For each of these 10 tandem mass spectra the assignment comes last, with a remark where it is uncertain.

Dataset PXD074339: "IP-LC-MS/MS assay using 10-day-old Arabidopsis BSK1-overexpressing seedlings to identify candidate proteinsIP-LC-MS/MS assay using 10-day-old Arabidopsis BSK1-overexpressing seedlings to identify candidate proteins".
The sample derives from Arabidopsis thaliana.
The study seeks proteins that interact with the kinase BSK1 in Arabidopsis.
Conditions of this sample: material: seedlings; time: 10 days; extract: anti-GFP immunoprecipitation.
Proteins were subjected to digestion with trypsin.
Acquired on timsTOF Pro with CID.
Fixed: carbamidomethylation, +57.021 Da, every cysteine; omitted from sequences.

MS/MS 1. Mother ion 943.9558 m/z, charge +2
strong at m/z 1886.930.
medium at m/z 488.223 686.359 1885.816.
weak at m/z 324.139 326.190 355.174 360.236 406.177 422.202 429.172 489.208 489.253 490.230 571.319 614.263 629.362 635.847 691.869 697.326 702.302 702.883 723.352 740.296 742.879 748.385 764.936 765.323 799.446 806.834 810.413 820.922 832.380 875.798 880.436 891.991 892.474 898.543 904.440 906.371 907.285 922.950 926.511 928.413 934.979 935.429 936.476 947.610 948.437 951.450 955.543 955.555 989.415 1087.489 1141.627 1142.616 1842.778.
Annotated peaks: 360.236 [y3 +KGR], 686.359 [y7], 799.446 [y8 +I], 955.543 [y10 +GV], 1141.627 [y11 +W], 571.319 [y11++], 635.847 [y12++ +E], 488.223 [b4], 989.415 [b8], 934.979 [prec-H2O++], 935.429 [prec-NH3++], 1886.930 [prec]
Putative IDs: {"(pyro)-QTQFEEWGVIGGPDKGR": 0.90}
Precursor mass error: +0.6 ppm | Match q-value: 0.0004 | Order taken from the database: Q1-F4, G11-D14, K15-R17

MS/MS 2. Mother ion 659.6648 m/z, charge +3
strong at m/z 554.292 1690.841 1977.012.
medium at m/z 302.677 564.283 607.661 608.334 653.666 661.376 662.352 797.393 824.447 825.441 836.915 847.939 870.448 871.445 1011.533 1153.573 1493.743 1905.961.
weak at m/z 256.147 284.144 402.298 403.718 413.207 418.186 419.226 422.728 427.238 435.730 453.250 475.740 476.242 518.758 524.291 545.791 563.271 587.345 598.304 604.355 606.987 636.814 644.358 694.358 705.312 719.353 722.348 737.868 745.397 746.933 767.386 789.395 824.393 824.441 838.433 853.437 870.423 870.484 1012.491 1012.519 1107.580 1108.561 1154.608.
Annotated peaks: 604.355 [y5], 302.677 [y5++], 661.376 [y6 +G], 824.441 [y7 +Y], 1107.580 [y9 +PW], 554.292 [y9++], 797.393 [y15++], 1690.841 [y16 +P], 564.283 [y16+++], 606.987 [y17+++ +K], 1905.961 [y18 +S], 870.423 [b10], 435.730 [b10++], 1153.573 [b12 +PW], 403.718 [y7-H2O++], 737.868 [y14-H2O++], 836.915 [y16-H2O++], 524.291 [b6-H2O], 475.740 [b11-NH3++], 722.348 [b15-NH3++], 653.666 [prec-H2O+++], 1977.012 [prec]
Putative IDs: {"ASKPTGPSGSPWYGSDRVK": 0.90}
Precursor mass error: -1.3 ppm | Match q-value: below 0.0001 | Order taken from the database: T5-S10, P11-W12, S15-K19

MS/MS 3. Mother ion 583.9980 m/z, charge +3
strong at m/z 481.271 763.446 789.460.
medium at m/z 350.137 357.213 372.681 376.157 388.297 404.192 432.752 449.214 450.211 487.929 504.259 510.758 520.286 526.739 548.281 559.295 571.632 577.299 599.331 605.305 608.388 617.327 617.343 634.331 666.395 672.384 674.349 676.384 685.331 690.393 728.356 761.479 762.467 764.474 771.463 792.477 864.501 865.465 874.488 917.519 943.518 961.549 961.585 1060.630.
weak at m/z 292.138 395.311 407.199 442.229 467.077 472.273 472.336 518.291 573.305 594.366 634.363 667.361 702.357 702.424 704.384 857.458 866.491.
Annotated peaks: 388.297 [y3 +KIK], 666.395 [y5 +YD], 763.446 [y6 +P], 864.501 [y7 +T], 432.752 [y7++], 961.549 [y8 +P], 481.271 [y8++], 1060.630 [y9 +V], 690.393 [b6], 789.460 [b7 +V], 472.273 [y8-H2O++], 672.384 [b6-H2O], 350.137 [internal YEG], 376.157 [internal PYD], 407.199 [internal YDK], 520.286 [internal KVYE], 702.357 [internal PTPYDK]
Putative IDs: {"LKVYEGVPTPYDKIK": 0.90}
Precursor mass error: +0.5 ppm | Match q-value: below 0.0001 | Order taken from the database: L1-G6, Y11-D12, K13-K15

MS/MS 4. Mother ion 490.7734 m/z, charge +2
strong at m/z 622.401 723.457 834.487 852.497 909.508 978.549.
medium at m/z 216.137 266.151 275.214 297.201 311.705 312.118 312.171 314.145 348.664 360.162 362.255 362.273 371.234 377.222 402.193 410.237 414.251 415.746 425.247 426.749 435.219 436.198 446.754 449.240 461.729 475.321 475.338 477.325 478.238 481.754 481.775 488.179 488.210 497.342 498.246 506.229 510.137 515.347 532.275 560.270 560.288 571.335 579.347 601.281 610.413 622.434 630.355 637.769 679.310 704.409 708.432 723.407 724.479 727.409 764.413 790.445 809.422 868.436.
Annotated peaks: 275.214 [y2 +KK], 475.321 [y4 +IS], 622.401 [y5 +F], 311.705 [y5++], 723.457 [y6 +T], 852.497 [y7 +E], 426.749 [y7++], 909.508 [y8 +G], 506.229 [b5], 834.487 [y7-H2O], 446.754 [y8-NH3++], 488.210 [b5-H2O], 481.775 [prec-H2O++]
Putative IDs: {"AGETFISKK": 0.95}
Precursor mass error: -1.6 ppm | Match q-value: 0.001 | Order taken from the database: I6-S7

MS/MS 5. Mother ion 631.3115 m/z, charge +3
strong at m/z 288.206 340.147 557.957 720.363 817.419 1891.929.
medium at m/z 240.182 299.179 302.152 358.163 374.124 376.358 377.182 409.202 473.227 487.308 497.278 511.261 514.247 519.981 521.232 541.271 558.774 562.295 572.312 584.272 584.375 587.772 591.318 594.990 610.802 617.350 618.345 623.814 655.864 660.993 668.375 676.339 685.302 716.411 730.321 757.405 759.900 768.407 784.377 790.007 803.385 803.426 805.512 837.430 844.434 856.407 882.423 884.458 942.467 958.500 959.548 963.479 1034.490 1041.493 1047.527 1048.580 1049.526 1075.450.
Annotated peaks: 288.206 [y2 +IR], 591.318 [y5 +TSD], 720.363 [y6 +E], 817.419 [y7 +P], 409.202 [y7++], 557.957 [y14+++], 358.163 [b3 +GYH], 685.302 [b6 +PET], 784.377 [b7 +V], 340.147 [b3-H2O]
Putative IDs: {"GYHPETVYKPETSDIR": 0.90}
Precursor mass error: +0.8 ppm | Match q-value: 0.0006 | Order taken from the database: G1-Y2, P4-T6, Y8-K9, T12-D14, I15-R16

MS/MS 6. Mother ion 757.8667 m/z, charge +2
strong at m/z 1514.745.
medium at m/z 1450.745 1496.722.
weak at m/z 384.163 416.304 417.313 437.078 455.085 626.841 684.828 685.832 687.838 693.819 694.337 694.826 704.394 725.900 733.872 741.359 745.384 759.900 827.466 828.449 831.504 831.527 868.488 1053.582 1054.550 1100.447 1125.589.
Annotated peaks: 416.304 [y3 +LRK], 626.841 [y11++]
Putative IDs: {"M(ox)DKAGQYSSDLRK": 0.60}

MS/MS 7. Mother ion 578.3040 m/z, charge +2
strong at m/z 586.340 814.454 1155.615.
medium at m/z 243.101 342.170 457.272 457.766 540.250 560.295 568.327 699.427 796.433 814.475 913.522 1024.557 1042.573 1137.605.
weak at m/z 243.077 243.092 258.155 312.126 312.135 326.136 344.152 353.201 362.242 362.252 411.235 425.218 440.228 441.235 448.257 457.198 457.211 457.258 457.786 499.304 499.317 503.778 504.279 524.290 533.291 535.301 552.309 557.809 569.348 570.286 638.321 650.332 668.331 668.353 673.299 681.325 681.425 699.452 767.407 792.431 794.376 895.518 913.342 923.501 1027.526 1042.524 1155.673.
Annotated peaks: 362.242 [y3 +SKK], 499.304 [y4 +H], 586.340 [y5 +S], 699.427 [y6 +I], 814.454 [y7 +D], 913.522 [y8 +V], 457.258 [y8++], 1042.573 [y9 +E], 243.101 [b2 +(ac)-AE], 342.170 [b3 +V], 457.198 [b4 +D], 570.286 [b5 +I], 794.376 [b7 +SH], 568.327 [y5-H2O], 796.433 [y7-H2O], 895.518 [y8-H2O], 448.257 [y8-H2O++], 1024.557 [y9-H2O], 1155.615 [prec], 312.135 [internal SHS], 326.136 [internal EVD-H2O], 344.152 [internal EVD], 353.201 [internal HSK], 425.218 [internal ISHS], 440.228 [internal SHSK]
Putative IDs: {"(ac)-AEVDISHSKK": 0.99}
Precursor mass error: +0.3 ppm | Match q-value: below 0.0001 | Order taken from the database: S8-K10

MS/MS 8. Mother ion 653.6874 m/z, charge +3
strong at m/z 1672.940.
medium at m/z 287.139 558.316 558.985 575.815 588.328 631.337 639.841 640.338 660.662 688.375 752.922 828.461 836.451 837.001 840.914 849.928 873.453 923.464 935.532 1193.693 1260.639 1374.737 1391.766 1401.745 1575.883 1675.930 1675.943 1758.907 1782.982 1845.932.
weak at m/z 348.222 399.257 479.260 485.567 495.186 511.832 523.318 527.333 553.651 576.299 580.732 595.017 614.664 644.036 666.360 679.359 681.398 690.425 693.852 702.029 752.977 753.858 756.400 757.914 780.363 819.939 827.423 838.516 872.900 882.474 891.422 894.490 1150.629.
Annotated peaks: 588.328 [y6], 836.451 [y8 +FT], 575.815 [y11++ +TNV], 639.841 [y12++ +Q], 1391.766 [y13 +L], 752.922 [y14++ +I], 1575.883 [y15 +A], 1672.940 [y16 +P], 558.316 [y16+++], 287.139 [b3 +TGQ], 681.398 [b7], 1374.737 [y13-NH3], 828.461 [y16-NH3++], 1782.982 [y17-H2O], 640.338 [y12++ isotope]
Putative IDs: {"TGQPAILQTNVFTGGKGNR": 0.90}
Precursor mass error: +3.6 ppm | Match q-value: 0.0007 | Order taken from the database: T1-Q3, T9-V11, F12-T13, G14-R19

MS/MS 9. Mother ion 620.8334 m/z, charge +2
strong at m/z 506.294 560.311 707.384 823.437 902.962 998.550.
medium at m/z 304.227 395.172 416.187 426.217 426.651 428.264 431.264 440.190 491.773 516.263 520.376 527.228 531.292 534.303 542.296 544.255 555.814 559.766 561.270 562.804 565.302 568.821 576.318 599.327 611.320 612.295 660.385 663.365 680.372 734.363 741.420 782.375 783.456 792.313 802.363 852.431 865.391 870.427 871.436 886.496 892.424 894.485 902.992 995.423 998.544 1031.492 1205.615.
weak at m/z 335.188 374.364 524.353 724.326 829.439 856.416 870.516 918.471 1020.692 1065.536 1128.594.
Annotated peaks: 431.264 [y4], 560.311 [y5 +E], 707.384 [y6 +F], 870.427 [y7 +Y], 998.544 [y8 +K], 534.303 [b4], 542.296 [y5-H2O], 852.431 [y7-H2O], 663.365 [b5-H2O]
Putative IDs: {"IEKYFEANVK": 0.99}
Precursor mass error: +1.9 ppm | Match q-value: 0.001 | Order taken from the database: I1-E2, A7-K10

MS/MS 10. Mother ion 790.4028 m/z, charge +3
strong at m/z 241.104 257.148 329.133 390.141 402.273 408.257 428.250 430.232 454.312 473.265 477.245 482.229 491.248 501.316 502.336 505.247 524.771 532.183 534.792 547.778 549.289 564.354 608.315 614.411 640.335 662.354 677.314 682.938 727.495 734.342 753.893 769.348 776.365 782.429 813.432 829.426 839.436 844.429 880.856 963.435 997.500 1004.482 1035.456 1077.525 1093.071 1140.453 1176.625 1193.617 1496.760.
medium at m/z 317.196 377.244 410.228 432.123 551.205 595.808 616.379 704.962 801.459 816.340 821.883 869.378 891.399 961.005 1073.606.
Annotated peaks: 317.196 [y3 +AAR], 614.411 [y6 +LAI], 727.495 [y7 +I], 1176.625 [y11], 547.778 [b10++], 1193.617 [b11 +V], 821.883 [b15++], 482.229 [b9-H2O++]
Putative IDs: {"ALVESHCPSLVSCSDILAIAAR": 0.90}
Precursor mass error: -0.6 ppm | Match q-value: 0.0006 | Order taken from the database: A1-L10, S12-D15, L17-I19, A20-R22